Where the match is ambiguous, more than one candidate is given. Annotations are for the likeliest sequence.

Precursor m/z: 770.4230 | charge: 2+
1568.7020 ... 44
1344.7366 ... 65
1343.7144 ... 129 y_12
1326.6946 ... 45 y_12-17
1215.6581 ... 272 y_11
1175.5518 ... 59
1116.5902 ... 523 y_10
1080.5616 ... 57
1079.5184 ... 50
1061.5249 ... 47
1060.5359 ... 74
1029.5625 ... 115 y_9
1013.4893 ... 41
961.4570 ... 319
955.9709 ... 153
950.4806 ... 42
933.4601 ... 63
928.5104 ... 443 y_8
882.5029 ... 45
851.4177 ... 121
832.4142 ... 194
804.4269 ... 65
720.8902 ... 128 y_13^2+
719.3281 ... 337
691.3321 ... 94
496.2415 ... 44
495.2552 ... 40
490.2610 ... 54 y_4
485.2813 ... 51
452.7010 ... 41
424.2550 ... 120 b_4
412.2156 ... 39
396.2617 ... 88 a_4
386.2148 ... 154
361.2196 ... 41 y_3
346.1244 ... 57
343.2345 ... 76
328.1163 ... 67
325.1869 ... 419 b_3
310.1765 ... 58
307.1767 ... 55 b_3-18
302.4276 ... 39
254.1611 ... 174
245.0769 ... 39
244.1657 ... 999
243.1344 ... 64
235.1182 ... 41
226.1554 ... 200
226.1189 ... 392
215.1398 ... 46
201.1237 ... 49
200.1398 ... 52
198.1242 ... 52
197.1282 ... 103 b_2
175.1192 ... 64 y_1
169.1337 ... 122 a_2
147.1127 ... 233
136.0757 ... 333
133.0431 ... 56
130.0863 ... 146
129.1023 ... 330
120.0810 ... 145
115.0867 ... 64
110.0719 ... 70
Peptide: VPQVSTPT(+27.99)LVEVSR (0.85)
PTMs: formylation on T8 | Monoisotopic mass: 1538.8304 Da | Intensity explained: 31% | Backbone bonds with an ion: 9 of 13 | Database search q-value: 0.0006 | Precursor neutral mass: 1538.831 Da | Stretches of unproven order: P7-V10, V12-S13

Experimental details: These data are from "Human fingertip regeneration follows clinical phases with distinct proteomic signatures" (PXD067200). The sample was taken from Homo sapiens. Experimental condition: material: wound fluid; clinical group: fingertip amputation wound; treatment: silicone finger cap. Peptides were generated by digestion with trypsin. The instrument was Q Exactive HF.